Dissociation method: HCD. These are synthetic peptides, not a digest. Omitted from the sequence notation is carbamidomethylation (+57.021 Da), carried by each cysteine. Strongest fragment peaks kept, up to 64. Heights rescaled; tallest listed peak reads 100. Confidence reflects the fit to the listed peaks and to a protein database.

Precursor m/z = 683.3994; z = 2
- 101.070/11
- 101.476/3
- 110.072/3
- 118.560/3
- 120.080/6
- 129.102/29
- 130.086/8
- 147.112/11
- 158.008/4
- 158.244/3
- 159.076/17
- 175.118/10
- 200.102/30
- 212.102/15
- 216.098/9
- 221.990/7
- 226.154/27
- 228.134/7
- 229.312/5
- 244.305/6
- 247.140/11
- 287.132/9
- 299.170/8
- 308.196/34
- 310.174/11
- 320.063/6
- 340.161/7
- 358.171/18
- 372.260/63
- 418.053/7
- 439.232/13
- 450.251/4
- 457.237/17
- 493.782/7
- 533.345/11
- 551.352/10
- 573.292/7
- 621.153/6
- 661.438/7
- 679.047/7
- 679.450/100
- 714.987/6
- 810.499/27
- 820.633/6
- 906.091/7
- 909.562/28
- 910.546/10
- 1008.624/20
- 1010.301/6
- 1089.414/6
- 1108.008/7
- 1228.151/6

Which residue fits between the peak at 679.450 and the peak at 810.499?
The distance between the peaks is 131.049, which fits the residue mass of methionine (M), 131.040.

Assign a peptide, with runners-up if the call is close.
1) ASAQVVMPPIPKK, near certain, 99%

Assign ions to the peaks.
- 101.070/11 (Q immonium)
- 101.476/3 (?)
- 110.072/3 (?)
- 118.560/3 (?)
- 120.080/6 (?)
- 129.102/29 (y1-H2O)
- 130.086/8 (y1-NH3)
- 147.112/11 (y1)
- 158.008/4 (?)
- 158.244/3 (?)
- 159.076/17 (b2)
- 175.118/10 (?)
- 200.102/30 (int(AQ))
- 212.102/15 (b3-H2O)
- 216.098/9 (?)
- 221.990/7 (?)
- 226.154/27 (int(PK))
- 228.134/7 (int(QV))
- 229.312/5 (?)
- 244.305/6 (?)
- 247.140/11 (?)
- 287.132/9 (int(SAQ))
- 299.170/8 (int(AQV))
- 308.196/34 (int(PPI))
- 310.174/11 (?)
- 320.063/6 (?)
- 340.161/7 (b4-H2O)
- 358.171/18 (b4)
- 372.260/63 (y3)
- 418.053/7 (?)
- 439.232/13 (b5-H2O)
- 450.251/4 (?)
- 457.237/17 (b5)
- 493.782/7 (?)
- 533.345/11 (int(PPIPK))
- 551.352/10 (?)
- 573.292/7 (?)
- 621.153/6 (?)
- 661.438/7 (?)
- 679.047/7 (?)
- 679.450/100 (y6)
- 714.987/6 (?)
- 810.499/27 (y7)
- 820.633/6 (?)
- 906.091/7 (?)
- 909.562/28 (y8)
- 910.546/10 (?)
- 1008.624/20 (y9)
- 1010.301/6 (?)
- 1089.414/6 (?)
- 1108.008/7 (?)
- 1228.151/6 (?)

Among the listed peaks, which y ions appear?
y1, y3, y6, y7, y8 and y9.

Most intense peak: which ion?
For m/z 679.450, the assignment is y6: the last 6 residues (PPIPKK), charge 1+.

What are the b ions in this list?
b2, b4 and b5.